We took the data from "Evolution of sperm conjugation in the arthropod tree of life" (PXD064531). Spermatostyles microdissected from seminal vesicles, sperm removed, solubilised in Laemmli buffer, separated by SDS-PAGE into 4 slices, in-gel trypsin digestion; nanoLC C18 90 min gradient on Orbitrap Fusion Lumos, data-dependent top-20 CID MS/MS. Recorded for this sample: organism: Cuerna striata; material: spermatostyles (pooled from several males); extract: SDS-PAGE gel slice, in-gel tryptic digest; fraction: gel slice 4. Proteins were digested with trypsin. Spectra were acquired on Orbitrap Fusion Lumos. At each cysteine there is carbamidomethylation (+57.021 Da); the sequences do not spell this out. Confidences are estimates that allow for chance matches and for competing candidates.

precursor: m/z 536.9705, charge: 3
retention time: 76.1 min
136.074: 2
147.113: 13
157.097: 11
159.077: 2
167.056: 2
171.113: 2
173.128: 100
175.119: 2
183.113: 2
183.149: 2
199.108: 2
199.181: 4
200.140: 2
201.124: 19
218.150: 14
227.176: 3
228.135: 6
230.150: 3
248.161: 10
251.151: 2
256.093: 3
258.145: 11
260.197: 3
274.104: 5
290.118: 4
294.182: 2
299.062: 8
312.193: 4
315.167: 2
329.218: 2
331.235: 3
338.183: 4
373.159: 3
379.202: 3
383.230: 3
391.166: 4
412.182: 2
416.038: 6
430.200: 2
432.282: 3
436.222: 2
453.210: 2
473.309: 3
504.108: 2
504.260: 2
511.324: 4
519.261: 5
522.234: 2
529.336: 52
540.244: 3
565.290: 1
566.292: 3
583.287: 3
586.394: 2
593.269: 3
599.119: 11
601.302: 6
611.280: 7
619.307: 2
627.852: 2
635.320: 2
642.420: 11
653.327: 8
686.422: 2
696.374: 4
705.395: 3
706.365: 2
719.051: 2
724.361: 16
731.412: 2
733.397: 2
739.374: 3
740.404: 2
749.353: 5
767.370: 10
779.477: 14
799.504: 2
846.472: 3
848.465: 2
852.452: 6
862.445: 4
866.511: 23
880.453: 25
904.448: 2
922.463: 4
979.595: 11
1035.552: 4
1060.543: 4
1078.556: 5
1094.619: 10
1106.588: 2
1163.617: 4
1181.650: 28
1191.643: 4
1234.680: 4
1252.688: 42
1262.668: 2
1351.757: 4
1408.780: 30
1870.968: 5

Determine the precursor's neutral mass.
Neutral mass = 3 × (m/z − 1.00728) = 1607.890 Da.

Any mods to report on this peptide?
None.

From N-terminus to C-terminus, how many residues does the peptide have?
Length: 16 residues.

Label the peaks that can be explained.
y1 = 147.113 | int(GV) = 157.097 | int(AS) = 159.077 | int(IG) = 171.113 | a2 = 173.128 | b2-H2O = 183.113 | int(PT) = 199.108 | y2-H2O = 200.140 | b2 = 201.124 | y2 = 218.150 | int(GVA) = 228.135 | a3 = 230.150 | int(HI) = 251.151 | int(ASD-H2O) = 256.093 | b3 = 258.145 | int(ASD) = 274.104 | int(IPT-H2O) = 294.182 | int(IPT) = 312.193 | int(GVAS) = 315.167 | y3 = 331.235 | int(LSH) = 338.183 | int(PTIA) = 383.230 | y4 = 432.282 | int(DLSH) = 453.210 | y5-H2O = 511.324 | y5 = 529.336 | y6 = 642.420 | b14 2+ = 696.374 | y7 = 779.477 | y8 = 866.511 | y9 = 979.595 | y10 = 1094.619 | y11 = 1181.650 | y12-H2O = 1234.680 | y12 = 1252.688 | y13 = 1351.757 | y14 = 1408.780

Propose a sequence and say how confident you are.
SIGVASDLSHIPTIAK
Match confidence: 0.99

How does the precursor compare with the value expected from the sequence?
Calculation gives m/z 536.9700, hence an error of +0.9 ppm.

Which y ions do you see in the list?
y1, y2, y3, y4, y5, y6, y7, y8, y9, y10, y11, y12, y13 and y14.

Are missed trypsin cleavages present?
None present.